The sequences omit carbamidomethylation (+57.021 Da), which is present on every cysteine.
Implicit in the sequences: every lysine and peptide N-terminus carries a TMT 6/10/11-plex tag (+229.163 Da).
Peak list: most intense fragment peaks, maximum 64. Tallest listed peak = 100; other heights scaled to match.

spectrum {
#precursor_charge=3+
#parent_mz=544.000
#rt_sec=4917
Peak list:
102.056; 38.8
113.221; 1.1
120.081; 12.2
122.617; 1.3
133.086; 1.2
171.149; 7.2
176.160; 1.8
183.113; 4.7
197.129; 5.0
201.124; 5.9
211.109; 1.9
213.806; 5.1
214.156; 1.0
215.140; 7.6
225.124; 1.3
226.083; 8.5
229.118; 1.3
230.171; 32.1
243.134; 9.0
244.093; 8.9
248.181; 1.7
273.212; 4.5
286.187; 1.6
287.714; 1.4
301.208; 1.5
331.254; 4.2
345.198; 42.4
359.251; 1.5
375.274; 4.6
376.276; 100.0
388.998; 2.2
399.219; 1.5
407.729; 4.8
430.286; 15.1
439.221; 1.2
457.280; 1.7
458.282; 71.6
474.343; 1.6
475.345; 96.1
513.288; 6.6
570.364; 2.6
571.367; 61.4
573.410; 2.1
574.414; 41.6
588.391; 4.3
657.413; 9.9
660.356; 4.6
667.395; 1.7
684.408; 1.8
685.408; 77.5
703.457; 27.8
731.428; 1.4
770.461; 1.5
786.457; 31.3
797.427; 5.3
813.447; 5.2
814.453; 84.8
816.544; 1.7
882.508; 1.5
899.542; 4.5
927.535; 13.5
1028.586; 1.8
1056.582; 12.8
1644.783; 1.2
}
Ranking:
* DLLNELEVVK - confident
Molecular formula: C68[13C]8H130N14[15N]2O22
Theoretical neutral mass: 1628.9755 Da
Backbone bonds with an ion: 9 of 9
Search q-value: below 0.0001
Source protein: Filamin-A-interacting protein 1 (Filip1, Q9CS72)
Neutral mass: 1628.978 Da
Peak labels: 376.276 is y1 | 475.345 is y2 | 814.453 is b5 | 685.408 is b4 | 458.282 is b2 | 571.367 is b3 | 345.198 is b1 | 574.414 is y3 | 102.056 is E immonium | 230.171 is whole tag | 786.457 is a5 | 703.457 is y4 | 430.286 is a2 | 927.535 is b6 | 1056.582 is b7 | 657.413 is a4 | 243.134 is internal EL | 244.093 is internal NE | 226.083 is internal NE-H2O | 215.140 is internal EL-CO | 201.124 is internal EV-CO | 797.427 is b5-NH3 | 899.542 is a6 | 211.109 is internal EV-H2O | 1028.586 is a7 | 816.544 is y5 | 667.395 is b4-H2O | 359.251 is y1-NH3 | 287.714 is y3++ | 225.124 is internal EL-H2O | 229.118 is internal EV

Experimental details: The sample was prepared from Mus musculus. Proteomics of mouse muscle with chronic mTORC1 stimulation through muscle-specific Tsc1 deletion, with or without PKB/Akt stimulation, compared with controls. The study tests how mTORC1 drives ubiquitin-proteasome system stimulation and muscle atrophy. Sample conditions: material: skeletal muscle. Enzyme used for proteolysis: trypsin. Tandem mass spectra were obtained on Q Exactive HF.